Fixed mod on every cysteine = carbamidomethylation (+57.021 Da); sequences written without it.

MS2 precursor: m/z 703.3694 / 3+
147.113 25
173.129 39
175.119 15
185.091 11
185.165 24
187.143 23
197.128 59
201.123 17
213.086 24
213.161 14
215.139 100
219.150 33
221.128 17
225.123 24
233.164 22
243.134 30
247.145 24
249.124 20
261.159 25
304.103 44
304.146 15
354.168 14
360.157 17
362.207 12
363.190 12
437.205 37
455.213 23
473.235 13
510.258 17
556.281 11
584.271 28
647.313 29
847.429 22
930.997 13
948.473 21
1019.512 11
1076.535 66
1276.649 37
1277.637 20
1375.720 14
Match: EIETFLVSIGATTVHFTDK
Assignment confidence: 0.99
Modifications: none | Elemental formula: C96H150N22O31 | Monoisotopic mass: 2107.0837 Da | Matched intensity: 62% | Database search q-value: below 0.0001 | Protein: EPM2A interacting protein 1 (EPM2AIP1, A0AAA9T2N9) | Protein positions: 358-376 | Organism: Bos taurus | Stretches of unproven order: E1-I2, E3-L6, S8-I9, T13-V14, T17-D18
Annotation:
  147.11 y1
  173.13 SI-CO internal
  185.17 LV-CO internal
  201.12 SI internal
  213.16 LV internal
  215.14 a2
  221.13 TF-CO internal
  225.12 b2-H2O
  233.16 FL-CO internal
  243.13 b2
  249.12 TF internal
  261.16 FL internal
  354.17 b3-H2O
  362.21 TFL internal
  363.19 y3
  455.21 b4-H2O
  510.26 y4
  647.31 y5
  847.43 y7
  948.47 y8
  1019.51 y9
  1076.54 y10
  1276.65 y12
  1375.72 y13

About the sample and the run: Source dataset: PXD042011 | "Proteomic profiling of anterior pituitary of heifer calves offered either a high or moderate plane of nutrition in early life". The material is from Bos taurus. The sample: material: anterior pituitary; time: 21 weeks of age. The digest was prepared with trypsin. Acquisition: HCD on Q Exactive HF.